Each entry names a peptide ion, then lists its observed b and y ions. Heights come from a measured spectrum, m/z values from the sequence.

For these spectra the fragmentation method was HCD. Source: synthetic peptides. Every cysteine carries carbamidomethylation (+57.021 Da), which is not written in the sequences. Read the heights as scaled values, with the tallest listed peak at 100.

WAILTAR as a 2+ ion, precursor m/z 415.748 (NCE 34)
```
175.1190:71 [y1+]
258.1237:46 [b2+]
347.2037:16 [y3+]
460.2878:48 [y4+]
573.3719:100 [y5+]
```

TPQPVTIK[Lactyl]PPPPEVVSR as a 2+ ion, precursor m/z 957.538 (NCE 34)
```
175.1190:8 [y1+]
199.1077:3 [b2+]
262.1510:1 [y2+]
327.1663:5 [b3+]
361.2194:1 [y3+]
424.2191:2 [b4+]
440.7480:1 [y8++]
460.2878:3 [y4+]
489.2744:4 [y9++]
523.2875:8 [b5+]
624.3351:5 [b6+]
686.3832:2 [y6+]
737.4192:3 [b7+]
783.4359:4 [y7+]
880.4887:12 [y8+]
937.5353:5 [b8+]
977.5414:100 [y9+]
1177.6576:28 [y10+]
1290.7416:9 [y11+]
1391.7893:15 [y12+]
1490.8577:2 [y13+]
1587.9105:14 [y14+]
```

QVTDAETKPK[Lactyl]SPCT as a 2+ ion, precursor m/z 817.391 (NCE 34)
```
120.0655:8 [y1+]
228.1343:100 [b2+]
329.1819:38 [b3+]
644.2886:16 [b6+]
745.3363:14 [b7+]
```

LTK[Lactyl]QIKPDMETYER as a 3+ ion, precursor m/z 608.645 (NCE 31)
```
175.1190:9 [y1+]
215.1390:18 [b2+]
272.1605:2 [b4++]
414.6815:1 [y6++]
467.2249:4 [y3+]
520.7213:9 [y8++]
543.3137:5 [b4+]
568.2725:8 [y4+]
584.7688:6 [y9++]
656.3978:2 [b5+]
679.3552:1 [b11++]
697.3151:10 [y5+]
705.3401:4 [y11++]
805.3981:100 [y12++]
828.3557:5 [y6+]
855.9220:8 [y13++]
943.3826:4 [y7+]
996.5724:1 [b8+]
1040.4353:24 [y8+]
1168.5303:3 [y9+]
1256.6555:1 [b10+]
1281.6144:2 [y10+]
1409.6730:1 [y11+]
```

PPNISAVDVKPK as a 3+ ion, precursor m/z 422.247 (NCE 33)
```
147.1128:100 [y1+]
195.1128:4 [b2+]
244.1656:39 [y2+]
309.1557:2 [b3+]
422.2398:20 [b4+]
509.2718:16 [b5+]
794.4043:11 [b8+]
893.4727:2 [b9+]
```

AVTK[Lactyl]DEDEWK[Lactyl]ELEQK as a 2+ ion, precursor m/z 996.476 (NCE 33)
```
147.1128:37 [y1+]
171.1128:78 [b2+]
272.1605:18 [b3+]
275.1714:52 [y2+]
404.2140:48 [y3+]
517.2980:88 [y4+]
587.3035:13 [b5+]
646.3406:100 [y5+]
831.3730:14 [b7+]
846.4567:82 [y6+]
1032.5360:60 [y7+]
1146.4950:8 [b9+]
1161.5786:34 [y8+]
1276.6056:43 [y9+]
1405.6482:36 [y10+]
1520.6750:90 [y11+]
1720.7913:13 [y12+]
1821.8389:9 [y13+]
```

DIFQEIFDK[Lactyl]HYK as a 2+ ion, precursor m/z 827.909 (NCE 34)
```
147.1128:23 [y1+]
229.1183:100 [b2+]
310.1761:25 [y2+]
376.1867:27 [b3+]
447.2350:70 [y3+]
455.2269:6 [y6++]
504.2453:10 [b4+]
576.2902:4 [y8++]
633.2878:20 [b5+]
647.3511:68 [y4+]
713.8537:5 [y10++]
746.3719:4 [b6+]
762.3781:39 [y5+]
770.3958:3 [y11++]
909.4465:98 [y6+]
1022.5306:73 [y7+]
1151.5731:70 [y8+]
1279.6317:18 [y9+]
1426.7002:18 [y10+]
```

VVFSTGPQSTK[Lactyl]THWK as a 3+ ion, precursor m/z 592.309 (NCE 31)
```
147.1128:38 [y1+]
199.1441:100 [b2+]
333.1921:49 [y2+]
433.2445:3 [b4+]
436.7349:7 [y6++]
470.2510:25 [y3+]
544.2802:7 [y8++]
571.2987:29 [y4+]
621.3173:60 [y10++]
671.8411:36 [y11++]
715.3572:22 [y12++]
788.8914:64 [y13++]
816.4250:1 [b8+]
838.4255:7 [y14++]
872.4625:19 [y6+]
959.4945:49 [y7+]
1004.5048:1 [b10+]
1087.5531:1 [y8+]
1184.6058:12 [y9+]
1241.6273:12 [y10+]
1342.6750:1 [y11+]
1429.7070:3 [y12+]
```

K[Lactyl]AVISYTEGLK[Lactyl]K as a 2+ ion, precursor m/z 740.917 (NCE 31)
```
147.1128:9 [y1+]
272.1605:59 [b2+]
347.2289:19 [y2+]
371.2289:100 [b3+]
374.2160:1 [y6++]
460.3130:6 [y3+]
484.3130:7 [b4+]
517.3344:18 [y4+]
555.8057:2 [y9++]
571.3450:2 [b5+]
646.3770:9 [y5+]
747.4247:17 [y6+]
835.4560:1 [b7+]
910.4880:19 [y7+]
964.4986:3 [b8+]
997.5201:44 [y8+]
1021.5201:2 [b9+]
1110.6041:45 [y9+]
1134.6041:10 [b10+]
1209.6725:28 [y10+]
1280.7096:5 [y11+]
```

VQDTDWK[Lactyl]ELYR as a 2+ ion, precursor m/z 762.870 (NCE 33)
```
175.1190:27 [y1+]
228.1343:26 [b2+]
338.1823:13 [y2+]
343.1612:9 [b3+]
444.2089:1 [b4+]
451.2664:16 [y3+]
483.7558:2 [y6++]
559.2358:1 [b5+]
580.3090:20 [y4+]
713.3359:2 [y10++]
780.4250:32 [y5+]
966.5043:49 [y6+]
1081.5312:27 [y7+]
1182.5790:38 [y8+]
1297.6060:100 [y9+]
1425.6644:5 [y10+]
```

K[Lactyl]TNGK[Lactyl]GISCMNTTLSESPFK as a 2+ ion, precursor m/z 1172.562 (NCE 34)
```
147.1128:55 [y1+]
294.1812:24 [y2+]
302.1711:30 [b2+]
391.2340:100 [y3+]
478.2660:89 [y4+]
607.3086:29 [y5+]
694.3406:48 [y6+]
807.4247:45 [y7+]
908.4724:67 [y8+]
1009.5201:35 [y9+]
```